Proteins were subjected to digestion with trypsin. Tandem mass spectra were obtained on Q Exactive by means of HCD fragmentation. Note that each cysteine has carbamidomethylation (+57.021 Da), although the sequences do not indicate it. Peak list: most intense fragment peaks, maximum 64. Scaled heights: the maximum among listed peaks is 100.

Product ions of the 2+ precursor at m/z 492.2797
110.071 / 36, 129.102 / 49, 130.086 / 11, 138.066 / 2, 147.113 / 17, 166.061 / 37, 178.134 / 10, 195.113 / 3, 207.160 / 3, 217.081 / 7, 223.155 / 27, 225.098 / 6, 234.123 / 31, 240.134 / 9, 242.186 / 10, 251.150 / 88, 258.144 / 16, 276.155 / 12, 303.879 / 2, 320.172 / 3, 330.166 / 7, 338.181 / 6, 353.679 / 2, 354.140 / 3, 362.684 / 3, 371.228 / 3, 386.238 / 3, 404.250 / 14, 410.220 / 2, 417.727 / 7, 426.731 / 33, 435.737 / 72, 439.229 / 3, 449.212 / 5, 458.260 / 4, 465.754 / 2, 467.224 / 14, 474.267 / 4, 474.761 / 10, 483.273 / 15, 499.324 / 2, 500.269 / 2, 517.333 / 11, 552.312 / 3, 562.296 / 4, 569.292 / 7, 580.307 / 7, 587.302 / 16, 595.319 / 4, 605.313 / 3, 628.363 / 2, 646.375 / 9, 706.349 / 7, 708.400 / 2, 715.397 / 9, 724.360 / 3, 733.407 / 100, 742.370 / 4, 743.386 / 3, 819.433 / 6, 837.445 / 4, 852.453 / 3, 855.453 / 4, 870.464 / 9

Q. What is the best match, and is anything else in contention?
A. LHSEIKEK
Reliability: 0.99

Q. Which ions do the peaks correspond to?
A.
* 110.071 = H immonium
* 129.102 = y1-H2O
* 130.086 = y1-NH3
* 147.113 = y1
* 217.081 = internal SE
* 223.155 = a2
* 225.098 = internal HS
* 242.186 = internal IK
* 251.150 = b2
* 258.144 = y2-H2O
* 276.155 = y2
* 320.172 = b3-H2O
* 330.166 = internal SEI
* 338.181 = b3
* 354.140 = internal HSE
* 371.228 = internal EIK
* 386.238 = y3-H2O
* 404.250 = y3
* 410.220 = b7-H2O++
* 426.731 = y7-H2O++
* 435.737 = y7++
* 439.229 = a4
* 449.212 = b4-H2O
* 458.260 = internal SEIK
* 467.224 = b4
* 483.273 = p-H2O++
* 499.324 = y4-H2O
* 500.269 = internal EIKE
* 517.333 = y4
* 552.312 = a5
* 562.296 = b5-H2O
* 580.307 = b5
* 628.363 = y5-H2O
* 646.375 = y5
* 708.400 = b6
* 715.397 = y6-H2O
* 733.407 = y6
* 819.433 = b7-H2O
* 837.445 = b7
* 852.453 = y7-H2O
* 870.464 = y7

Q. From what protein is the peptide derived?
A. Early endosome antigen 1 (EEA1, Q15075), residues 1218 to 1225.